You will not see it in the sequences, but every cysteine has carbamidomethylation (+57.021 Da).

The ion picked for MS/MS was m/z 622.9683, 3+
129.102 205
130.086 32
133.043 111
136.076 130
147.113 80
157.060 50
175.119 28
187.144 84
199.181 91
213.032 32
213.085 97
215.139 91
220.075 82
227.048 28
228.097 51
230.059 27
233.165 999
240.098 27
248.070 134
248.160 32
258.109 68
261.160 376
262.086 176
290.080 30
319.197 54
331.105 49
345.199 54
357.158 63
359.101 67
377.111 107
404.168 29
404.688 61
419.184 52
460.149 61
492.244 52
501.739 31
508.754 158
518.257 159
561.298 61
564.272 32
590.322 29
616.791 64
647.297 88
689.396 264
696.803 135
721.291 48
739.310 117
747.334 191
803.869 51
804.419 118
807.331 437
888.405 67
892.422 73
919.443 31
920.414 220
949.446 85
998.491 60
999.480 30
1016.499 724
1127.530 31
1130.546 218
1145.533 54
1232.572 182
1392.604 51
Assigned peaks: 147.113 (y1 +K); 248.160 (y2 +T); 319.197 (y3 +A); 590.322 (y5 +RD); 689.396 (y6 +V); 345.199 (y6^2); 804.419 (y7 +D); 919.443 (y8 +D); 1016.499 (y9 +P); 508.754 (y9^2); 1145.533 (y10 +E); 1232.572 (y11 +S); 616.791 (y11^2); 1392.604 (y12 +C); 696.803 (y12^2); 747.334 (y13^2 +T); 803.869 (y14^2 +I); 261.160 (b2 +FI); 129.102 (y1-H2O); 130.086 (y1-NH3); 998.491 (y9-H2O); 999.480 (y9-NH3); 1127.530 (y10-H2O); 564.272 (y10-H2O^2); 233.165 (a2); 187.144 (int(IT-CO)); 213.085 (int(PD)); 215.139 (int(IT)); 220.075 (int(CS-CO)); 230.059 (int(CS-H2O)); 248.070 (int(CS)); 262.086 (int(TC)); 359.101 (int(CSE-H2O)); 377.111 (int(CSE)); 133.043 (immonium C(cam))
Call: FIITCSEPDDVRDATK - 0.99
Mods: only the fixed ones; Monoisotopic mass: 1865.8829 Da; Precursor error: +0.1 ppm; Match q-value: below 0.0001

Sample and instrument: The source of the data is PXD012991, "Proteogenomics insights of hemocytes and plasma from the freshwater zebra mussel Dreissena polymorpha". Species sampled: Dreissena polymorpha. Proteins were digested with trypsin. Data were collected on Q Exactive.